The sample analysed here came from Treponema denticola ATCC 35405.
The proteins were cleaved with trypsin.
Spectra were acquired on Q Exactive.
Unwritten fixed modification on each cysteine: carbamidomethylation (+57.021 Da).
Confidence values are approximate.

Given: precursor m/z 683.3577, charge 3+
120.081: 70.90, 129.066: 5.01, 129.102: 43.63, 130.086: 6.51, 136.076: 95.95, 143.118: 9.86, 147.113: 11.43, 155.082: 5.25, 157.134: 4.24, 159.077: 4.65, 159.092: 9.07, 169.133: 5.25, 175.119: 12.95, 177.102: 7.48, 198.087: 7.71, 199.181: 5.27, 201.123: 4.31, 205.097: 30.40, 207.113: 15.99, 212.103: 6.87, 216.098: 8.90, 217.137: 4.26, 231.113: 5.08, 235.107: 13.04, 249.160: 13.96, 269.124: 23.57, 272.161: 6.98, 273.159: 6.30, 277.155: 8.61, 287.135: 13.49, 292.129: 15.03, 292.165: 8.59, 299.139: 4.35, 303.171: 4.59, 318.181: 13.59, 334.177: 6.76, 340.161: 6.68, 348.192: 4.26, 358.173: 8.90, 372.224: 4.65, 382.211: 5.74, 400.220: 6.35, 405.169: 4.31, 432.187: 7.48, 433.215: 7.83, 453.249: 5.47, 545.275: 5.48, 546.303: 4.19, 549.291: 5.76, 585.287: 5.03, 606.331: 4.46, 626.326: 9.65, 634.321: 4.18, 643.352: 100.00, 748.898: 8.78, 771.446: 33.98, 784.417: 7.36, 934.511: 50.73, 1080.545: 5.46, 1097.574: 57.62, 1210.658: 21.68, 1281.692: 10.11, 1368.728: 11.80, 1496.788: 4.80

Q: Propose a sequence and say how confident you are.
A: FGIYAGASALYYKPLSGNR - 0.99

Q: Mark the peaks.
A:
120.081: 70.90 F immonium, 129.066: 5.01 internal AG, 129.102: 43.63 unknown, 130.086: 6.51 unknown, 136.076: 95.95 Y immonium, 143.118: 9.86 unknown, 147.113: 11.43 unknown, 155.082: 5.25 unknown, 157.134: 4.24 unknown, 159.077: 4.65 internal AS, 159.092: 9.07 unknown, 169.133: 5.25 unknown, 175.119: 12.95 y1, 177.102: 7.48 a2, 198.087: 7.71 internal GAS-H2O, 199.181: 5.27 unknown, 201.123: 4.31 internal LS, 205.097: 30.40 b2, 207.113: 15.99 internal YA-CO, 212.103: 6.87 unknown, 216.098: 8.90 internal GAS, 217.137: 4.26 unknown, 231.113: 5.08 unknown, 235.107: 13.04 internal YA, 249.160: 13.96 internal IY-CO, 269.124: 23.57 unknown, 272.161: 6.98 internal SAL, 273.159: 6.30 unknown, 277.155: 8.61 internal IY, 287.135: 13.49 internal AGAS, 292.129: 15.03 internal YAG, 292.165: 8.59 internal YK, 299.139: 4.35 unknown, 303.171: 4.59 unknown, 318.181: 13.59 b3, 334.177: 6.76 internal GIY, 340.161: 6.68 unknown, 348.192: 4.26 internal IYA, 358.173: 8.90 unknown, 372.224: 4.65 unknown, 382.211: 5.74 unknown, 400.220: 6.35 unknown, 405.169: 4.31 unknown, 432.187: 7.48 unknown, 433.215: 7.83 y4, 453.249: 5.47 unknown, 545.275: 5.48 unknown, 546.303: 4.19 y5, 549.291: 5.76 y9^2+, 585.287: 5.03 unknown, 606.331: 4.46 unknown, 626.326: 9.65 y6-NH3, 634.321: 4.18 unknown, 643.352: 100.00 y6, 748.898: 8.78 y14^2+, 771.446: 33.98 y7, 784.417: 7.36 y15^2+, 934.511: 50.73 y8, 1080.545: 5.46 y9-NH3, 1097.574: 57.62 y9, 1210.658: 21.68 y10, 1281.692: 10.11 y11, 1368.728: 11.80 y12, 1496.788: 4.80 y14

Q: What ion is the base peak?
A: Ion y6 is the peak at m/z 643.352: the last 6 residues (PLSGNR), charge 1+.

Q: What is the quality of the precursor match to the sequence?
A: Against the calculated m/z of 683.3582, the error is -0.7 ppm.

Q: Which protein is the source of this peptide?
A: Outer membrane protein beta-barrel domain-containing protein (TDE_2308, Q73KB1), residues 156 to 174.